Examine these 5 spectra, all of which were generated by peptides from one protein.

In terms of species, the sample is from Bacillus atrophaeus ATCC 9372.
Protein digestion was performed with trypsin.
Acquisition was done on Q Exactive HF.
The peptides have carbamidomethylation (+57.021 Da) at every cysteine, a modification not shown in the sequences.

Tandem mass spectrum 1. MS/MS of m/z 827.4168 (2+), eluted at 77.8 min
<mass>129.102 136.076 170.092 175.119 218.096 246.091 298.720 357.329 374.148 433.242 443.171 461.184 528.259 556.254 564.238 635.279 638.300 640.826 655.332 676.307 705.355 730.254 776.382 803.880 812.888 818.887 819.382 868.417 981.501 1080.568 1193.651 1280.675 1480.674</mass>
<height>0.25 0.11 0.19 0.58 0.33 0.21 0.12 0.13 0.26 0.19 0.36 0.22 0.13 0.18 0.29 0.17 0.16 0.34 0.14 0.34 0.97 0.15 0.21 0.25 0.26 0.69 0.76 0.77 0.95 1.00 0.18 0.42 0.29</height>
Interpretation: NMQSIVLYGSQAQSK (high, 99%)
Fragment ions: 433.242 y4; 705.355 y7 +GSQ; 868.417 y8 +Y; 981.501 y9 +L; 1080.568 y10 +V; 1193.651 y11 +I; 1280.675 y12 +S; 246.091 b2 +NM; 374.148 b3 +Q; 461.184 b4 +S; 129.102 y1-H2O; 443.171 b4-H2O; 556.254 b5-H2O; 655.332 b6-H2O; 218.096 a2; 136.076 imm. Y

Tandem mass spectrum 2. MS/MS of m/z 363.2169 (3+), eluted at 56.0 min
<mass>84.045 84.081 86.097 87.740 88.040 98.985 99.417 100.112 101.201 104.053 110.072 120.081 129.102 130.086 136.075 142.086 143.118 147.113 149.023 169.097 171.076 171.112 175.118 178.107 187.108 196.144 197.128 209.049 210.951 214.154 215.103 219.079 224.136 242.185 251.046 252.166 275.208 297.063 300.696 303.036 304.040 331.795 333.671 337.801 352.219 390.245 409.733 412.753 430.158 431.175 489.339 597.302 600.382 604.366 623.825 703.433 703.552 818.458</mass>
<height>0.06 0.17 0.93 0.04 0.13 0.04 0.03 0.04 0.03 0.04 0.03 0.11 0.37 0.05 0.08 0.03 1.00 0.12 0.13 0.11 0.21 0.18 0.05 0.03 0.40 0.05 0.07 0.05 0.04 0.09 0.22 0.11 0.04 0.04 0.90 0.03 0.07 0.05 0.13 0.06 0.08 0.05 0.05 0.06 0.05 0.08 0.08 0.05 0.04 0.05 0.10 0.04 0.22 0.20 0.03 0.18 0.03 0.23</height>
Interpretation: GLVDVDTLKK (high, 99%)
Fragment ions: 147.113 y1 +K; 275.208 y2 +K; 489.339 y4 +TL; 604.366 y5 +D; 703.433 y6 +V; 352.219 y6++; 818.458 y7 +D; 409.733 y7++; 171.112 b2 +GL; 129.102 y1-H2O; 130.086 y1-NH3; 252.166 b3-H2O; 143.118 a2; 242.185 a3; 187.108 int(VD-CO); 215.103 int(VD); 431.175 int(DVDT); 84.081 imm. K-NH3; 86.097 imm. L/I; 88.040 imm. D

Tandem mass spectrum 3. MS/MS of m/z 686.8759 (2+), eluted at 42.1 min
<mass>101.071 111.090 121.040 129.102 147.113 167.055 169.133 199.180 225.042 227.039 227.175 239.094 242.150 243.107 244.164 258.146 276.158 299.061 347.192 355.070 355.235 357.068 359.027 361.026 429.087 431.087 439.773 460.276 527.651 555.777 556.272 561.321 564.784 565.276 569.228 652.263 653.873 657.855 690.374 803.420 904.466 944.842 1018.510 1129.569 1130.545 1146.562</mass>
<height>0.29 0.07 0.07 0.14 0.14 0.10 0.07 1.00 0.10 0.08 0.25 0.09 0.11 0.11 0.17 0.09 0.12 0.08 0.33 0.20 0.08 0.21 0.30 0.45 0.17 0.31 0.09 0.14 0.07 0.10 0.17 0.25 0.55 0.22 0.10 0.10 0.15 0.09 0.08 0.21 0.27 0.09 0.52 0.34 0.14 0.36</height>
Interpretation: LIQNTNQTLAEK (high, 99%)
Fragment ions: 147.113 y1 +K; 276.158 y2 +E; 347.192 y3 +A; 460.276 y4 +L; 561.321 y5 +T; 803.420 y7 +NQ; 904.466 y8 +T; 1018.510 y9 +N; 1146.562 y10 +Q; 227.175 b2 +LI; 355.235 b3 +Q; 129.102 y1-H2O; 258.146 y2-H2O; 1129.569 y10-NH3; 564.784 y10-H2O++; 565.276 y10-NH3++; 199.180 a2; 242.150 int(IQ); 243.107 int(QN); 101.071 imm. Q

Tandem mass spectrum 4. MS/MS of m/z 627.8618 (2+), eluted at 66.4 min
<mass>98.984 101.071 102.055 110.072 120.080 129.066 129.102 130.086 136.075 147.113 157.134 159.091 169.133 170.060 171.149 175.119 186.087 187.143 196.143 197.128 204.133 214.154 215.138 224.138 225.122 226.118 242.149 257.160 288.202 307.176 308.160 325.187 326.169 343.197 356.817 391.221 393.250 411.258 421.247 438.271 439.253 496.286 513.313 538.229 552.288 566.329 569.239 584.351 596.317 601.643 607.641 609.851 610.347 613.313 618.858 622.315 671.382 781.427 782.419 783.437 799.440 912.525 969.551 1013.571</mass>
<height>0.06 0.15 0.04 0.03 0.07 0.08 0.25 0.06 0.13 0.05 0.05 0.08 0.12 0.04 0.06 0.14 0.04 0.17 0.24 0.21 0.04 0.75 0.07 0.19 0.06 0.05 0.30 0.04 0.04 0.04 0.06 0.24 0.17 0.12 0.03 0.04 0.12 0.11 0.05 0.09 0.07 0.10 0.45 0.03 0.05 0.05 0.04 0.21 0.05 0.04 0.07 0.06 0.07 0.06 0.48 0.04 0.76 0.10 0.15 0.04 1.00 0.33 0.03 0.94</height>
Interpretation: QITIQSAPQIR (high, 99%)
Fragment ions: 175.119 y1 +R; 288.202 y2 +I; 513.313 y4 +PQ; 799.440 y7 +QSA; 912.525 y8 +I; 1013.571 y9 +T; 242.149 b2 +QI; 343.197 b3 +T; 496.286 y4-NH3; 781.427 y7-H2O; 782.419 y7-NH3; 391.221 y7-H2O++; 224.138 b2-H2O; 225.122 b2-NH3; 325.187 b3-H2O; 326.169 b3-NH3; 438.271 b4-H2O; 439.253 b4-NH3; 566.329 b5-H2O; 101.071 a1; 214.154 a2; 618.858 precursor-H2O++; 187.143 int(IT-CO); 197.128 int(IT-H2O); 215.138 int(IT); 226.118 int(PQ)

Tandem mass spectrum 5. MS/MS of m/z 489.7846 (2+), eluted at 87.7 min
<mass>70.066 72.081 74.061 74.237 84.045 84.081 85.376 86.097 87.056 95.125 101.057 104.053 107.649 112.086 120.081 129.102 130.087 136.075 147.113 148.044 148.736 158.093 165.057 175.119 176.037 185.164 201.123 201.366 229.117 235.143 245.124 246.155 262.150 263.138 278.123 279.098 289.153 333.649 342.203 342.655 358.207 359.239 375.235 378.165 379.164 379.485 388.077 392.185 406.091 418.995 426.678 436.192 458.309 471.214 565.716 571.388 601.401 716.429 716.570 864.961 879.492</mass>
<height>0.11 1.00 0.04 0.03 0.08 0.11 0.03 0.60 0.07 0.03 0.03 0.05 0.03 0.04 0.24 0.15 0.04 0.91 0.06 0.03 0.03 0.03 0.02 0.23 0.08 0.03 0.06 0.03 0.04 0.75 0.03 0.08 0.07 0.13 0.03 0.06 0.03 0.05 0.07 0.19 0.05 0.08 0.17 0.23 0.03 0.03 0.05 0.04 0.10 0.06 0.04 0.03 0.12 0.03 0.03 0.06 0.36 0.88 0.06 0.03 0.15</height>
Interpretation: VYDLLLSR (high, 99%)
Fragment ions: 175.119 y1 +R; 262.150 y2 +S; 375.235 y3 +L; 601.401 y5 +LL; 716.429 y6 +D; 879.492 y7 +Y; 263.138 b2 +VY; 378.165 b3 +D; 158.093 y1-NH3; 358.207 y3-NH3; 235.143 a2; 201.123 int(LS); 229.117 int(DL); 279.098 int(YD); 342.203 int(DLL); 72.081 imm. V; 86.097 imm. L/I; 112.086 imm. R-NH3; 136.075 imm. Y

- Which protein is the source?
  Tellurite resistance protein (BATR1942_18740, A0ABM5M3D6).

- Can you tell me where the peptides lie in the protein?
  NMQSIVLYGSQAQSK (67-81), VYDLLLSR (241-248), QITIQSAPQIR (249-259), LIQNTNQTLAEK (260-271), GLVDVDTLKK (335-344).

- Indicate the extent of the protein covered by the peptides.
  14% coverage, from 56 of 399 residues.